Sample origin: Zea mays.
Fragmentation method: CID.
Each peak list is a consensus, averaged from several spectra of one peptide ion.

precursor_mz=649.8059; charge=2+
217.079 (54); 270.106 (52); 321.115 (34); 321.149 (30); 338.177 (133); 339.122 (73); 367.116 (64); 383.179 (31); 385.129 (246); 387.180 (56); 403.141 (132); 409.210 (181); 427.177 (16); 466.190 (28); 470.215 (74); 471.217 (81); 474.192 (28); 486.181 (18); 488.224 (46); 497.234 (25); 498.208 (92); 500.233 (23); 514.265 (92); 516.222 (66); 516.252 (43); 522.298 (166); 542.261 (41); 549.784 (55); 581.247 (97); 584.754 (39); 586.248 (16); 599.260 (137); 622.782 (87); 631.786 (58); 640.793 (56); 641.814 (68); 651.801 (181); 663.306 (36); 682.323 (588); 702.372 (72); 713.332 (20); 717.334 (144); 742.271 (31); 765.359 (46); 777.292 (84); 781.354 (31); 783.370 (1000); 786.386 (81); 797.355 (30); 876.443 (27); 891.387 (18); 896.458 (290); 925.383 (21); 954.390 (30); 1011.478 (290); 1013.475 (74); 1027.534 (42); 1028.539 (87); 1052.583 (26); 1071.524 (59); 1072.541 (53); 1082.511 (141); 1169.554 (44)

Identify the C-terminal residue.
R, that is, arginine.

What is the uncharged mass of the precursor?
The value is 1297.597 Da, the product of (m/z − 1.00728) and 2.

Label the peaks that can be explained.
y2 +YR (338.177), y3 +A (409.210), y4 +L (522.298), y5 +C(+57.02) (682.323), y6 +T (783.370), y7 +L (896.458), y8 +D (1011.478), y9 +A (1082.511), y10 +S (1169.554), b2 +ES (217.079), b4 +AD (403.141), b5 +L (516.222), b7 +TC(+57.02) (777.292), y2-NH3 (321.149), y6-H2O (765.359), y6-H2O^2+ (383.179), y8-H2O^2+ (497.234), b3-H2O (270.106), b4-H2O (385.129), b5-H2O (498.208), b6-H2O (599.260), a5 (488.224), precursor-H2O^2+ (640.793), int. SADL (387.180)

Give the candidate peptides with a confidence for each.
1. ESADLTC(+57.02)LAYR	very strong, 99%

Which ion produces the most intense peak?
The peak at m/z 783.370 belongs to y6, i.e. the last 6 residues (TCLAYR), charge 1+.

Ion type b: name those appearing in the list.
b2, b4, b5 and b7.

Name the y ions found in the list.
y2, y3, y4, y5, y6, y7, y8, y9 and y10.

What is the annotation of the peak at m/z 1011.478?
m/z 1011.478 is due to y8, that is, the last 8 residues (DLTCLAYR), charge 1+.